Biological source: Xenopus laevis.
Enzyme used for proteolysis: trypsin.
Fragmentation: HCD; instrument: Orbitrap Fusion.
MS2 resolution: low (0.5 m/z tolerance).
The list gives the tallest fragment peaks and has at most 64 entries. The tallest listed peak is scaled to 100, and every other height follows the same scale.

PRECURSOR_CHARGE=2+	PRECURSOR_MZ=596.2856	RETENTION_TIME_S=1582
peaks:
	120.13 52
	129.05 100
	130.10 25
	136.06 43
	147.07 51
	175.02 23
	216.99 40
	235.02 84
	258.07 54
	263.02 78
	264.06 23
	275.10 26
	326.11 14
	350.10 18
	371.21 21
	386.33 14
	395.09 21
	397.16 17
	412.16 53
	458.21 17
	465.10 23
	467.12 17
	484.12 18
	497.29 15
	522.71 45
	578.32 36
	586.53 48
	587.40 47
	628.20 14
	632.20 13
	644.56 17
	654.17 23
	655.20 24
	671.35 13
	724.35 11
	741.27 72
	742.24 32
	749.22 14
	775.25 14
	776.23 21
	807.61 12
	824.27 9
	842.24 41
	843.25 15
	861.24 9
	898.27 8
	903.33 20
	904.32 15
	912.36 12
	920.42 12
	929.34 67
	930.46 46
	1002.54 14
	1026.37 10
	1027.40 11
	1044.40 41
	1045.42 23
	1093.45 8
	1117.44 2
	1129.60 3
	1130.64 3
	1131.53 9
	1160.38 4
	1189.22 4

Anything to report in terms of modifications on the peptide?
No, nothing to report.

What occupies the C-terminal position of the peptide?
Lysine, K.

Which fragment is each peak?
147.07 y1; 275.10 y2; 412.16 y3; 654.17 y5; 741.27 y6; 371.21 y6++; 842.24 y7; 929.34 y8; 465.10 y8++; 1044.40 y9; 522.71 y9++; 263.02 b2; 350.10 b3; 1045.42 b9; 129.05 y1-H2O; 258.07 y2-NH3; 395.09 y3-NH3; 912.36 y8-NH3; 1026.37 y9-H2O; 235.02 a2; 1027.40 b9-H2O or y9-NH3; 742.24 y6 iso1; 843.25 y7 iso1; 930.46 y8 iso1

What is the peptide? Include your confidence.
1. FDSTSLEHQK [99%]

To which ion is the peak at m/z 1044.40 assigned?
The ion observed at m/z 1044.40 is y9. It represents the last 9 residues (DSTSLEHQK), charge 1+.